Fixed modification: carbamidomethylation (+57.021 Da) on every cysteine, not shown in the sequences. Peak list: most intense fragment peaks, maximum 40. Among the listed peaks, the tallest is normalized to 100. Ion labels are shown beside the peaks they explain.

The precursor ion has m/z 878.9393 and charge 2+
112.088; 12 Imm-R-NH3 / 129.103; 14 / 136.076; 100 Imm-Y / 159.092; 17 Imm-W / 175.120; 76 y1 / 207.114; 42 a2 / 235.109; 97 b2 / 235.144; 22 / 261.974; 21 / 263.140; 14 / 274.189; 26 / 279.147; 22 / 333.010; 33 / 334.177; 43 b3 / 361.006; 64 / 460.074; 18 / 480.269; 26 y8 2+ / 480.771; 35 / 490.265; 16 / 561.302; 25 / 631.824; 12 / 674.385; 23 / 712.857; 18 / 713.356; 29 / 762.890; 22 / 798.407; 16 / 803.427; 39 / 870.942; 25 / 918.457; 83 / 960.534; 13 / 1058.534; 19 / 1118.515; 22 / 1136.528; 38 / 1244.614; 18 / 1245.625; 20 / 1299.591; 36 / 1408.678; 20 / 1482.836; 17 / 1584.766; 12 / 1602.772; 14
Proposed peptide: YAVYWDELASEVRR
Confidence: 90%
Could also be: n/a
Elemental formula: C80H117N21O24
Monoisotopic mass: 1755.8580 Da
Error: +3.4 ppm
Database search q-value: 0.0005
Precursor neutral mass: 1755.864 Da
Stretches of unproven order: Y1-A2, Y4-D6, E7-R13

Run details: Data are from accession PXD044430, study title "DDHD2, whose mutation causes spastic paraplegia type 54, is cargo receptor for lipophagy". Organism of origin: Homo sapiens. Sample conditions: strain: 293T; material: cell lysate; genotype: FLAG-DDHD2 overexpression; treatment: oleic acid; extract: anti-FLAG immunoprecipitation. The digest was prepared with trypsin. These are HCD spectra acquired on Orbitrap Fusion Lumos.